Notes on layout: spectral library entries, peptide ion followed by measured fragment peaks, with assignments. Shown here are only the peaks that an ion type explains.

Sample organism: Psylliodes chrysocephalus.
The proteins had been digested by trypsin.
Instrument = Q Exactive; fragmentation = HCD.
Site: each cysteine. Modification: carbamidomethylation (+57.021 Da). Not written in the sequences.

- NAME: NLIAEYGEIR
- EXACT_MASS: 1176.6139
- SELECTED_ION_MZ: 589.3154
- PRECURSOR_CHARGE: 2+
84.045, 8 imm(E-18); 86.097, 91 imm(L/I); 87.056, 16 a_1; 136.076, 51 imm(Y); 175.119, 22 y_1
185.128, 8 internal-IA; 187.072, 9 internal-GE; 200.139, 100 a_2; 215.139, 18 internal-EI-28; 228.134, 69 b_2
243.134, 9 internal-EI; 288.203, 15 y_2; 341.218, 27 b_3; 474.267, 9 y_4; 637.331, 20 y_5
766.370, 18 y_6; 837.410, 63 y_7; 950.492, 42 y_8
$$$$
Match confidence: 99%

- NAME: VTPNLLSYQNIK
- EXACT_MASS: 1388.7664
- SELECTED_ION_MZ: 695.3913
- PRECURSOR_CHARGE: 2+
129.102, 8 y_1-18; 136.076, 19 imm(Y); 147.113, 13 y_1; 173.129, 31 a_2; 184.108, 8 internal-PN-28
200.139, 5 internal-NL-28; 201.123, 42 b_2; 212.103, 79 internal-PN; 228.134, 5 internal-NL; 260.196, 5 y_2
280.166, 4 b_3-18; 325.187, 54 internal-PNL; 374.239, 7 y_3; 438.271, 15 internal-PNLL; 493.203, 4 internal-SYQN
502.298, 8 y_4; 525.302, 6 b_5; 586.327, 6 y_10-18^2; 586.821, 13 y_10-17^2; 595.332, 100 y_10^2
645.857, 7 y_11^2; 665.362, 18 y_5; 752.393, 70 y_6; 865.478, 52 y_7; 978.564, 31 y_8
1092.607, 21 y_9; 1189.659, 27 y_10
$$$$
Match confidence: 99%

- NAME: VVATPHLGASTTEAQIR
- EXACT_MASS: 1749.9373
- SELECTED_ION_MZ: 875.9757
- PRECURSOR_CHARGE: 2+
171.149, 15 a_2; 173.092, 3 internal-AT; 175.119, 14 y_1; 199.144, 23 b_2; 207.124, 6 internal-PH-28
235.119, 35 internal-PH; 251.149, 2 internal-HL; 270.181, 22 b_3; 343.235, 2 a_4; 348.202, 7 internal-PHL
353.218, 2 b_4-18; 371.229, 11 b_4; 405.223, 2 internal-PHLG; 487.300, 8 y_4; 563.293, 2 internal-PHLGAS
577.342, 2 a_6; 605.341, 14 b_6; 642.338, 29 y_12^2; 681.858, 8 y_13-18^2; 690.865, 100 y_13^2
700.412, 3 b_7-18; 718.425, 12 b_7; 741.392, 14 y_14^2; 767.903, 11 y_15-18^2; 775.439, 3 b_8
776.906, 10 y_15^2; 818.436, 7 y_7; 826.444, 3 y_16^2; 846.479, 3 b_9; 866.973, 27 prec-18^2
905.468, 18 y_8; 976.508, 11 y_9; 1033.530, 67 y_10; 1146.612, 35 y_11; 1283.679, 11 y_12
1380.722, 52 y_13; 1552.799, 6 y_15
$$$$
Match confidence: 99%

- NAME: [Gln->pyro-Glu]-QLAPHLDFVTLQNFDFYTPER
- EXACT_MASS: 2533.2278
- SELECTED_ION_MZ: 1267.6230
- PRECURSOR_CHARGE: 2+
175.119, 26 y_1; 207.124, 16 internal-PH-28; 235.120, 26 internal-PH; 282.180, 14 internal-LAP; 401.214, 57 y_3
463.229, 19 internal-PHLD; 530.273, 100 b_5; 610.299, 11 internal-PHLDF; 615.364, 36 a_6; 643.357, 50 b_6
665.324, 18 y_5; 709.365, 14 internal-PHLDFV; 758.383, 78 b_7; 812.394, 64 y_6; 877.457, 15 a_8
905.453, 59 b_8; 927.416, 15 y_7; 1004.521, 60 b_9; 1071.511, 12 y_17^2; 1087.557, 23 b_10-18
1105.573, 16 b_10; 1111.541, 12 y_18-17^2; 1120.047, 58 y_18^2; 1188.534, 34 y_9; 1200.643, 15 b_11-18
1218.655, 13 b_11; 1258.625, 26 prec-18^2; 1259.116, 44 prec-17^2; 1316.587, 38 y_10; 1346.708, 15 b_12
1429.677, 34 y_11; 1530.725, 84 y_12; 1629.787, 37 y_13; 1776.861, 41 y_14; 1891.895, 69 y_15
2004.975, 34 y_16
$$$$
Match confidence: 99%

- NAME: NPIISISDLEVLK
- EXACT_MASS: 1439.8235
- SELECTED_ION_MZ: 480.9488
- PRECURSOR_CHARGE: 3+
102.055, 10 imm(E); 129.102, 71 y_1-18; 130.086, 45 y_1-17; 147.113, 100 y_1; 173.128, 24 internal-IS-28
183.149, 12 internal-PI-28; 201.123, 44 internal-IS; 203.066, 24 internal-SD; 211.143, 24 internal-PI; 212.103, 24 b_2
215.139, 23 internal-LE-28; 229.118, 9 internal-DL; 243.133, 24 internal-LE; 260.198, 57 y_2; 297.193, 9 a_3
307.174, 13 b_3-18; 308.158, 10 b_3-17; 325.187, 77 b_3; 358.163, 22 internal-DLE; 359.263, 34 y_3
438.271, 51 b_4; 445.192, 12 internal-SDLE; 470.298, 12 y_4-18; 488.309, 67 y_4; 507.291, 73 b_5-18
525.301, 63 b_5; 601.394, 64 y_5; 615.377, 25 y_11^2; 620.369, 23 b_6-18; 716.417, 41 y_6
803.450, 80 y_7
$$$$
Match confidence: 99%